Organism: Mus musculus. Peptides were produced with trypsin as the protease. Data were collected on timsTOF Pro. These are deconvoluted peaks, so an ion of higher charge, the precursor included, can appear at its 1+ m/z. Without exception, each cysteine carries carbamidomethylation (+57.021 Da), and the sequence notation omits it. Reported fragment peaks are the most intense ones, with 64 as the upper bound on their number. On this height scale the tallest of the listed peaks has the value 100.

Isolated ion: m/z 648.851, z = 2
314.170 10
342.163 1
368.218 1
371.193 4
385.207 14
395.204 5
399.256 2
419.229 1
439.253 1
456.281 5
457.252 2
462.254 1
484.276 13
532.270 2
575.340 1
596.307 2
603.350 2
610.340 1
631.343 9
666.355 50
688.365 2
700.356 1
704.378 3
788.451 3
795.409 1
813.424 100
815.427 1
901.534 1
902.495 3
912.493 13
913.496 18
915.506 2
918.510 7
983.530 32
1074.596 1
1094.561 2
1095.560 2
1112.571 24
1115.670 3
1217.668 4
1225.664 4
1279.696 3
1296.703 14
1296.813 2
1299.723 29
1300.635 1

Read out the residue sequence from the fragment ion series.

Taking the precursor at m/z 648.851 with its charge of 2+, we get a neutral mass of 1295.687 Da.

y fragments, read from the C-terminus, starting with one water and one proton (19.018):
y? 395.204: +376.186 = an unread stretch
y? 666.355: +271.151 = an unread stretch
y? 813.424: +147.069 = F
y? 912.493: +99.069 = V
y? 983.530: +71.037 = A
y? 1112.571: +129.041 = E
y? 1225.664: +113.093 = L/I
Remaining mass between the last y ion and MH+: 71.03 = A

Take a proton (1.007) as the start and read the b series from the N-terminus:
b? 314.170: +313.163 = an unread stretch
b? 385.207: +71.037 = A
b? 484.276: +99.069 = V
b? 631.343: +147.067 = F
b? 688.365: +57.022 = G
b? 902.495: +214.130 = a gap that could be L/I + T
MH+ - H2O - last b ion: 376.19 = an unread stretch

Combined: ALEAVFG[214.130][376.186]. These steps give only the mass of each gap. Any L could be I.

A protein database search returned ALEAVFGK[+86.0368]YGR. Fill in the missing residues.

K[+86.0368] weighs 214.132, for the gap of 214.130.
YGR weighs 376.186, for the gap of 376.186.
Its calculated mass is 1295.687 Da, and the precursor gives 1295.687.

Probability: 90%
Fragment assignments: 314.170 [b3], 385.207 [b4], 395.204 [y3], 419.229 [int. FGK[+86.0368]], 456.281 [a5], 484.276 [b5], 603.350 [a6], 631.343 [b6], 666.355 [y5], 688.365 [b7], 813.424 [y6], 902.495 [b8], 912.493 [y7], 983.530 [y8], 1094.561 [y9-H2O], 1095.560 [y9-H2O isotope], 1112.571 [y9], 1225.664 [y10]